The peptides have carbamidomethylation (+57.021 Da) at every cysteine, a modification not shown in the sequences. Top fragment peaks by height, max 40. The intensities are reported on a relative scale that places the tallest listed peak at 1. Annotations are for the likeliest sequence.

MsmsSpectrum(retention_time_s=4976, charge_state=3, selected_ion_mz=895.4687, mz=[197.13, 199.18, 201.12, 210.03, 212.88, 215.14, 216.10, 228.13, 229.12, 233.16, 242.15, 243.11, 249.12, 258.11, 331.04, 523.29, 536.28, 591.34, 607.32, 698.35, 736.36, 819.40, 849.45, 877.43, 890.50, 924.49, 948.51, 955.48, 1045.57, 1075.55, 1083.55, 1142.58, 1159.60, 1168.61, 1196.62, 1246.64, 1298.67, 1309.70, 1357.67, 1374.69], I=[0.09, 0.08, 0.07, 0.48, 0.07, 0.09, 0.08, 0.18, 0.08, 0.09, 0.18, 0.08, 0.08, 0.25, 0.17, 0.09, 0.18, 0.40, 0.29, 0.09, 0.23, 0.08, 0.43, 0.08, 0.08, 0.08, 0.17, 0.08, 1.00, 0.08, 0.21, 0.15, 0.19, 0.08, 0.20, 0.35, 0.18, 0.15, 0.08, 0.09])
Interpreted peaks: 536.28 is y(5), 607.32 is y(6) +A, 736.36 is y(7) +E, 849.45 is y(8) +L, 948.51 is y(9) +V, 1045.57 is y(10) +P, 523.29 is y(10)++, 1159.60 is y(11) +N, 1246.64 is y(12) +S, 1374.69 is y(13) +Q, 258.11 is b(3) +GAE, 698.35 is b(7), 955.48 is b(9) +KE, 1083.55 is b(10) +Q, 1196.62 is b(11) +L, 1309.70 is b(12) +L, 201.12 is y(2)-NH3, 1142.58 is y(11)-NH3, 1357.67 is y(13)-NH3, 197.13 is int. PV, 216.10 is int. QS, 228.13 is int. QV, 229.12 is int. EV, 242.15 is int. QL, 243.11 is int. NQ
Proposed sequence: GAEVNQVKEQLLQSNPVLEAFGNAK at M+1
Match confidence: 80%
Lower-ranked matches: GAEVNQVKEQLLQ[Deamidated]SNPVLEAFGNAK (10%)
The 1 Da shift has two readings: isotope or deamidation.
Source protein: Unconventional myosin-Ib (MYO1B, O43795)
Protein positions: 132-156
Taxon: Homo sapiens

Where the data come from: Organism: Homo sapiens. The proteins underwent trypsin digestion. Precursor fragmentation: HCD.